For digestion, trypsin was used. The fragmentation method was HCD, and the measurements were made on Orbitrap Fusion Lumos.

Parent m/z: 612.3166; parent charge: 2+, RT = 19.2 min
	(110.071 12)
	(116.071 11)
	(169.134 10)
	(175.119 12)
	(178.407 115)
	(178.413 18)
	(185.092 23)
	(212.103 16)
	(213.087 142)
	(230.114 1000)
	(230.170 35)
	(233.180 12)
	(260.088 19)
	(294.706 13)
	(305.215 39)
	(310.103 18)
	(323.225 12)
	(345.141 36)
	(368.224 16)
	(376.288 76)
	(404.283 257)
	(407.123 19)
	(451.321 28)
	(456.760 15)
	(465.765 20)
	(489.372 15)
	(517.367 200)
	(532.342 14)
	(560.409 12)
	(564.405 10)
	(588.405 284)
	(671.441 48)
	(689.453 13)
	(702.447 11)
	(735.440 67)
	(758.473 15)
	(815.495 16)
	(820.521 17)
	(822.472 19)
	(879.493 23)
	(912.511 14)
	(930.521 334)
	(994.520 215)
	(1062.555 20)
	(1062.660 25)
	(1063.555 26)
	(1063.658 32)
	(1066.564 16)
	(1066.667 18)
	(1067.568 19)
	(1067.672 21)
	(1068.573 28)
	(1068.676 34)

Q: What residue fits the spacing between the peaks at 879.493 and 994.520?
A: The interval measures 115.027 and matches aspartate (D), residue mass 115.027.

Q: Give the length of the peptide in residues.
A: Number of residues: 9.

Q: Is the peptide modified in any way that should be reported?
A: Yes, this peptide carries a TMTpro tag on the N-terminus and oxidation on M4.

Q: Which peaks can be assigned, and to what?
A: 212.103 (y2-H2O+), 213.087 (y2-NH3+), 230.114 (y2+), 260.088 (internal SGD), 305.215 (tag ion), 345.141 (y3+), 376.288 (a1+), 404.283 (b1+), 407.123 (internal M(+15.99)SGD), 489.372 (a2+), 517.367 (b2+), 560.409 (a3+), 588.405 (b3+), 671.441 (b4-CH4SO+), 735.440 (b4+), 758.473 (b5-CH4SO+), 815.495 (b6-CH4SO+), 822.472 (b5+), 879.493 (b6+), 930.521 (b7-CH4SO+), 994.520 (b7+)

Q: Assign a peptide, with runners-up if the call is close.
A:
* (+304.21)-VLAM(+15.99)SGDPN, high, 99%

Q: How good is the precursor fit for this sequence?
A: Using the theoretical m/z of 612.3167, one obtains an error of -0.1 ppm.

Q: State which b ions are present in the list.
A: b1, b2, b3, b4, b5, b6 and b7.

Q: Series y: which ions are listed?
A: y2 and y3.